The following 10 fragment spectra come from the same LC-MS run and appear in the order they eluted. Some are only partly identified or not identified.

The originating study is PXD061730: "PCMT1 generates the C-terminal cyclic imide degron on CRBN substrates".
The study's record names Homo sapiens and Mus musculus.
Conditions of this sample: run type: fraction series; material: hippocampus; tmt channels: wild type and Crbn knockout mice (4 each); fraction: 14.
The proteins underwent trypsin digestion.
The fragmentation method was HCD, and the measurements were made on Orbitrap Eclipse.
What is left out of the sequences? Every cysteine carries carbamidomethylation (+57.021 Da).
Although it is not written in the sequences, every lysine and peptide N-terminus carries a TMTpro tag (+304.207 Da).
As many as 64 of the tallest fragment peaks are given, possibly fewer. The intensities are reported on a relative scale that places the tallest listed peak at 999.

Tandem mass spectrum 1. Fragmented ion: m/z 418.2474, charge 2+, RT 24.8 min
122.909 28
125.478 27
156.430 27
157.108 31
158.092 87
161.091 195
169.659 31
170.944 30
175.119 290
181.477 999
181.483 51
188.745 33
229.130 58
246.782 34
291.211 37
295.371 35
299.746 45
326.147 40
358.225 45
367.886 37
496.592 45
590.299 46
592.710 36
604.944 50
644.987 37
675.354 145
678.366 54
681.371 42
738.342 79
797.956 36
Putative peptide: none found

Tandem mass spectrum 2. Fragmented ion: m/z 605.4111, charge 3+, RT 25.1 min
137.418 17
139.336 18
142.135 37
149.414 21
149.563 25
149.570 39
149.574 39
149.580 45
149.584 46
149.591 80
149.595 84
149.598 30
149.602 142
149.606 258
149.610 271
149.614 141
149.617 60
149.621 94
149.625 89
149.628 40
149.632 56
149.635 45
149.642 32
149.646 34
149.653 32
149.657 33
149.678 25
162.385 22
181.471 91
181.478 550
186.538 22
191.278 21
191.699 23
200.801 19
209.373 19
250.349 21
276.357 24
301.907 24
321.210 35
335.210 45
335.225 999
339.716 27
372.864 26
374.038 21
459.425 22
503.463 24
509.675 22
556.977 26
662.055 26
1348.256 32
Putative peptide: none found

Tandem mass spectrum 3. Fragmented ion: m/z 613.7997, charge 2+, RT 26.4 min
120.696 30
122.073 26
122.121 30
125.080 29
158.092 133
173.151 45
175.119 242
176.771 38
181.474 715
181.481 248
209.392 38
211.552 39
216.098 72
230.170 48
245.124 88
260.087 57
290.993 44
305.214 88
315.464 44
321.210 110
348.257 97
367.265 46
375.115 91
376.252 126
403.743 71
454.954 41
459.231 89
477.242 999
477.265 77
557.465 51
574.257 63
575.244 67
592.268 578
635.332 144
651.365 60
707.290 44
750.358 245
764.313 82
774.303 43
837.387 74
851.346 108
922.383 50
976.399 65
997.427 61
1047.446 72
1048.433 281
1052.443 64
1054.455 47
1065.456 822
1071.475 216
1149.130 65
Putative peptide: ASGDDSQSR, probability 0.99
Cleavages seen: 7 of 8 | Source protein: General transcription factor 3C polypeptide 1 (Gtf3c1, Q8K284)
Assignments:
120.696 30 ?
122.073 26 ?
122.121 30 ?
125.080 29 ?
158.092 133 y1-NH3
173.151 45 ?
175.119 242 y1
176.771 38 ?
181.474 715 ?
181.481 248 ?
209.392 38 ?
211.552 39 ?
216.098 72 internal SQ
230.170 48 ?
245.124 88 y2-NH3
260.087 57 internal SGD
290.993 44 ?
305.214 88 intact tag
315.464 44 ?
321.210 110 ?
348.257 97 a1
367.265 46 ?
375.115 91 internal SGDD
376.252 126 b1
403.743 71 ?
454.954 41 ?
459.231 89 y4-H2O
477.242 999 y4
477.265 77 ?
557.465 51 ?
574.257 63 y5-H2O
575.244 67 y5-NH3
592.268 578 y5
635.332 144 b4
651.365 60 ?
707.290 44 y6
750.358 245 b5
764.313 82 y7
774.303 43 ?
837.387 74 b6
851.346 108 y8
922.383 50 ?
976.399 65 ?
997.427 61 ?
1047.446 72 ?
1048.433 281 ?
1052.443 64 ?
1054.455 47 ?
1065.456 822 ?
1071.475 216 ?
1149.130 65 ?

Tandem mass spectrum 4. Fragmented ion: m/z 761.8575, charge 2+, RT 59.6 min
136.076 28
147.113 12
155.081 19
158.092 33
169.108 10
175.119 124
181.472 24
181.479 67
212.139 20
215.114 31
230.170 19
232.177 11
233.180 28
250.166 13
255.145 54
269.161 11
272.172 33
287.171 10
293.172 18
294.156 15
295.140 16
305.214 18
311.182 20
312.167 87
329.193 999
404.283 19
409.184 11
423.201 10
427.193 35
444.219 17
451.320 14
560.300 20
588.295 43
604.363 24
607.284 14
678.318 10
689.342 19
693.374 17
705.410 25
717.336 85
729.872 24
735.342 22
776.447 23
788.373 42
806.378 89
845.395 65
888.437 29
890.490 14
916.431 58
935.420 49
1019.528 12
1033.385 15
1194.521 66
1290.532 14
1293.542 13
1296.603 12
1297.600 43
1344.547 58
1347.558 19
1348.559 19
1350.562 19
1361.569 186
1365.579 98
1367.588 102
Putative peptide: no confident match

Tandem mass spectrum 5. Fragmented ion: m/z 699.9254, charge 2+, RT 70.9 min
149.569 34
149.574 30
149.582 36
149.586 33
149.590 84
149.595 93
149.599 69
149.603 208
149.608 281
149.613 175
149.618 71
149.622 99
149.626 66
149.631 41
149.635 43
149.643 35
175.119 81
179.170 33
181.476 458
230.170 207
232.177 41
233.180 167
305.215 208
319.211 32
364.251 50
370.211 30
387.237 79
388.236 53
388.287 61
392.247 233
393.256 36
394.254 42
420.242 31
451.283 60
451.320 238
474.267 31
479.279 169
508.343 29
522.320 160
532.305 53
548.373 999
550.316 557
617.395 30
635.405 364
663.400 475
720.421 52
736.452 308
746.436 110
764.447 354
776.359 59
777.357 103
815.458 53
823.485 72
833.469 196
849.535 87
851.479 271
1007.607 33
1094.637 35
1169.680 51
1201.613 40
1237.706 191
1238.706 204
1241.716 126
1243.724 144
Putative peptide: SGTLLDGK, probability 0.50
Assignments:
149.569 34 ?
149.574 30 ?
149.582 36 ?
149.586 33 ?
149.590 84 ?
149.595 93 ?
149.599 69 ?
149.603 208 ?
149.608 281 ?
149.613 175 ?
149.618 71 ?
149.622 99 ?
149.626 66 ?
149.631 41 ?
149.635 43 ?
149.643 35 ?
175.119 81 ?
179.170 33 ?
181.476 458 ?
230.170 207 ?
232.177 41 ?
233.180 167 ?
305.215 208 intact tag
319.211 32 ?
364.251 50 a1
370.211 30 ?
387.237 79 ?
388.236 53 ?
388.287 61 ?
392.247 233 b1
393.256 36 ?
394.254 42 ?
420.242 31 ?
451.283 60 ?
451.320 238 y1
474.267 31 ?
479.279 169 ?
508.343 29 y2
522.320 160 a3
532.305 53 b3-H2O
548.373 999 ?
550.316 557 b3
617.395 30 ?
635.405 364 a4
663.400 475 b4
720.421 52 ?
736.452 308 y4
746.436 110 ?
764.447 354 ?
776.359 59 ?
777.357 103 ?
815.458 53 ?
823.485 72 ?
833.469 196 ?
849.535 87 y5
851.479 271 ?
1007.607 33 y7
1094.637 35 ?
1169.680 51 ?
1201.613 40 ?
1237.706 191 ?
1238.706 204 ?
1241.716 126 ?
1243.724 144 ?

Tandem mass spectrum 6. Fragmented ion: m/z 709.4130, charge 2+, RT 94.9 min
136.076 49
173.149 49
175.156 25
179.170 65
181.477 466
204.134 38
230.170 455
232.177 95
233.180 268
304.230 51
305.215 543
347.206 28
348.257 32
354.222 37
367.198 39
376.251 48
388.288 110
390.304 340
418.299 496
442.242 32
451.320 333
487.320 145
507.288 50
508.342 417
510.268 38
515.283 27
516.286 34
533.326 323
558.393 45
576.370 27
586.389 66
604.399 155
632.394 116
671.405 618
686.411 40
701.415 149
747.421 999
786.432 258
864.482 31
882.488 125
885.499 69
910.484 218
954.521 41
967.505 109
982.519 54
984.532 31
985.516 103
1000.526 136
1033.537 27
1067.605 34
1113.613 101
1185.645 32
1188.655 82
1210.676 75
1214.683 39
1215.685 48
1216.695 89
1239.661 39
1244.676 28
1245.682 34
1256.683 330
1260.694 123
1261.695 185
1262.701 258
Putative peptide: LDVSTM(ox)K, probability 0.45
Assignments:
136.076 49 ?
173.149 49 ?
175.156 25 ?
179.170 65 ?
181.477 466 ?
204.134 38 ?
230.170 455 ?
232.177 95 ?
233.180 268 ?
304.230 51 ?
305.215 543 intact tag
347.206 28 ?
348.257 32 ?
354.222 37 ?
367.198 39 ?
376.251 48 ?
388.288 110 ?
390.304 340 a1
418.299 496 b1
442.242 32 ?
451.320 333 y1
487.320 145 ?
507.288 50 ?
508.342 417 ?
510.268 38 ?
515.283 27 ?
516.286 34 ?
533.326 323 b2
558.393 45 ?
576.370 27 ?
586.389 66 ?
604.399 155 a3
632.394 116 b3
671.405 618 ?
686.411 40 ?
701.415 149 b4-H2O
747.421 999 ?
786.432 258 y4
864.482 31 ?
882.488 125 ?
885.499 69 y5
910.484 218 ?
954.521 41 ?
967.505 109 b6
982.519 54 y6-H2O
984.532 31 ?
985.516 103 ?
1000.526 136 y6
1033.537 27 ?
1067.605 34 ?
1113.613 101 ?
1185.645 32 ?
1188.655 82 ?
1210.676 75 ?
1214.683 39 ?
1215.685 48 ?
1216.695 89 ?
1239.661 39 ?
1244.676 28 ?
1245.682 34 ?
1256.683 330 ?
1260.694 123 ?
1261.695 185 ?
1262.701 258 ?

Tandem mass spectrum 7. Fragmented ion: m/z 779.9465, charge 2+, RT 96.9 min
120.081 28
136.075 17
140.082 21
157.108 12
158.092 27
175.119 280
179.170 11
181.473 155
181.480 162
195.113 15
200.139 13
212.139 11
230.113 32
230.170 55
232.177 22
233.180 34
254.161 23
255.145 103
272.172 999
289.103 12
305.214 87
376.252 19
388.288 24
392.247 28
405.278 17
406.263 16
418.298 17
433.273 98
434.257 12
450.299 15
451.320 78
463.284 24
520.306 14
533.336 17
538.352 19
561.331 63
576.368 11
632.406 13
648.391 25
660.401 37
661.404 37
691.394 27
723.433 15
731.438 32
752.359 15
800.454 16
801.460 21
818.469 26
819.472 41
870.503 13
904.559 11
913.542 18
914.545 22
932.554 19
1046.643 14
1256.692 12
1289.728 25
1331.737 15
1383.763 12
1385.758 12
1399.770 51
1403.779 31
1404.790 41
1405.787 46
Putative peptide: QQVASLIGADPR, probability 0.85
Cleavages seen: 7 of 11
Assignments:
120.081 28 ?
136.075 17 ?
140.082 21 ?
157.108 12 y1-H2O
158.092 27 y1-NH3
175.119 280 y1
179.170 11 ?
181.473 155 ?
181.480 162 ?
195.113 15 ?
200.139 13 ?
212.139 11 ?
230.113 32 ?
230.170 55 ?
232.177 22 ?
233.180 34 ?
254.161 23 y2-H2O
255.145 103 y2-NH3
272.172 999 y2
289.103 12 ?
305.214 87 intact tag
376.252 19 ?
388.288 24 ?
392.247 28 ?
405.278 17 a1
406.263 16 ?
418.298 17 ?
433.273 98 b1
434.257 12 ?
450.299 15 ?
451.320 78 ?
463.284 24 ?
520.306 14 ?
533.336 17 a2
538.352 19 ?
561.331 63 b2
576.368 11 ?
632.406 13 a3
648.391 25 ?
660.401 37 b3
661.404 37 ?
691.394 27 ?
723.433 15 ?
731.438 32 b4
752.359 15 ?
800.454 16 b5-H2O
801.460 21 ?
818.469 26 b5
819.472 41 ?
870.503 13 ?
904.559 11 ?
913.542 18 b6-H2O
914.545 22 ?
932.554 19 ?
1046.643 14 ?
1256.692 12 ?
1289.728 25 ?
1331.737 15 ?
1383.763 12 ?
1385.758 12 ?
1399.770 51 ?
1403.779 31 ?
1404.790 41 ?
1405.787 46 ?

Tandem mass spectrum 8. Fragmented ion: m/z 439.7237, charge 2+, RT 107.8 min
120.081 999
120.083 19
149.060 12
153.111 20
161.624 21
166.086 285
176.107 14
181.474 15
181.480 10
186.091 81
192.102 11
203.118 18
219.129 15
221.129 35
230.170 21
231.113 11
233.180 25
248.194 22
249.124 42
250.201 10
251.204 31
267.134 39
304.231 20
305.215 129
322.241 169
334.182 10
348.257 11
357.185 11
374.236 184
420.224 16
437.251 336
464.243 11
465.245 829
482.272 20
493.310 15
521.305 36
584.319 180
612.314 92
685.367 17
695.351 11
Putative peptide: none found

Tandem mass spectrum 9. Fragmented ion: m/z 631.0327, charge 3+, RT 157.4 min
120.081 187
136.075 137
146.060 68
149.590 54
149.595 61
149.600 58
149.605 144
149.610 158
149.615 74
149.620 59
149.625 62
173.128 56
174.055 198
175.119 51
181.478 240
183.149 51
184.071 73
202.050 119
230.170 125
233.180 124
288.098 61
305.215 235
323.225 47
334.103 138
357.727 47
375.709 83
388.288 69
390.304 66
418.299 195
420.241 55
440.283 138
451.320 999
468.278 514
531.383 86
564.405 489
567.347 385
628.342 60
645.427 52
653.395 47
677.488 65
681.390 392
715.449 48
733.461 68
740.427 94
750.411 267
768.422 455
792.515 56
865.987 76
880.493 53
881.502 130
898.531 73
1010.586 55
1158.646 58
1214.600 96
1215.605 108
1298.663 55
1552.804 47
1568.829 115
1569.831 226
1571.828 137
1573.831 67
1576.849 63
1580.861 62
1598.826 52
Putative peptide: not identified

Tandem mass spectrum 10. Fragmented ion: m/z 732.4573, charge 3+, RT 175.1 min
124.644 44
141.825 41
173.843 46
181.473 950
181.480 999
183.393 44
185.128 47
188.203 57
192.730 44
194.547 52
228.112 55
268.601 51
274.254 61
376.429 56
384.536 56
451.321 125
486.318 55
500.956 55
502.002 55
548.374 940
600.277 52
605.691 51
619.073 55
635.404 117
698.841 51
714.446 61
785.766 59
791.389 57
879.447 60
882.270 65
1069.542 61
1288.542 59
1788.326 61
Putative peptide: unknown